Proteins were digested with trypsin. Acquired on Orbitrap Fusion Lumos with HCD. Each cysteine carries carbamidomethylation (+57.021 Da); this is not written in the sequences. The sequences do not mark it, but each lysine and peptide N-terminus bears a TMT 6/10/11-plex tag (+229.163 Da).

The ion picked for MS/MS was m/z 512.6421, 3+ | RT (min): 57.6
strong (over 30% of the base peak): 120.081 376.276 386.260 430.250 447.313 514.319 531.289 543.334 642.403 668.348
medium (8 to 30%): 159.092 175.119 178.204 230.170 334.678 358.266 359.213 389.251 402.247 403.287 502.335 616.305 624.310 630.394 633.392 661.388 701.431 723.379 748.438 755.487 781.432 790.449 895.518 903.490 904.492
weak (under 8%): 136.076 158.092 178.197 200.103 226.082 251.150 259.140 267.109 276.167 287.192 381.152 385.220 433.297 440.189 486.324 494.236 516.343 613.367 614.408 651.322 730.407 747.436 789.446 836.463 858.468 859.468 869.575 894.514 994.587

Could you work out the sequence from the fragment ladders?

The precursor ion at m/z 512.6421 carries charge 3+, so its neutral mass is 1534.904 Da.

y ions in order from the C-terminus, measured from water plus a proton (19.018):
y1 175.119: +156.101 = R
y3 402.247: +227.128 = a mass that would fit A + R, or L/I + N, or Q + V
y4 531.289: +129.042 = E
y5 668.348: +137.059 = H
y6 781.432: +113.084 = L/I
y7 894.514: +113.082 = L/I
Delta (MH+ - last y): 641.40 = residues not identified by this step

The b series goes from the N-terminus, and its starting value is a proton (1.007):
b1 359.213: +358.206 = E with the terminal +229.16
b2 430.250: +71.037 = A
b3 543.334: +113.084 = L/I
b4 642.403: +99.069 = V
b5 755.487: +113.084 = L/I

Together the steps give EALVLLHE(227.128 Da)R, with each open stretch written as its mass. L = Leu or Ile.

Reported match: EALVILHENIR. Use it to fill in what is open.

227.128 = NI (calculated 227.127)
Peptide mass: 1534.903 Da (calculated).

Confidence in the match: 99%
Assignments:
| m/z | ion |
|---|---|
| 158.092 | y1-NH3 |
| 175.119 | y1 |
| 230.170 | cleaved tag |
| 251.150 | internal-LH |
| 267.109 | internal-HE |
| 334.678 | y5(2+) |
| 359.213 | b1 |
| 381.152 | internal-HEN |
| 385.220 | y3-NH3 |
| 402.247 | y3 |
| 430.250 | b2 |
| 494.236 | internal-LHEN |
| 531.289 | y4 |
| 543.334 | b3 |
| 614.408 | a4 |
| 642.403 | b4 |
| 651.322 | y5-NH3 |
| 668.348 | y5 |
| 755.487 | b5 |
| 781.432 | y6 |
| 894.514 | y7 |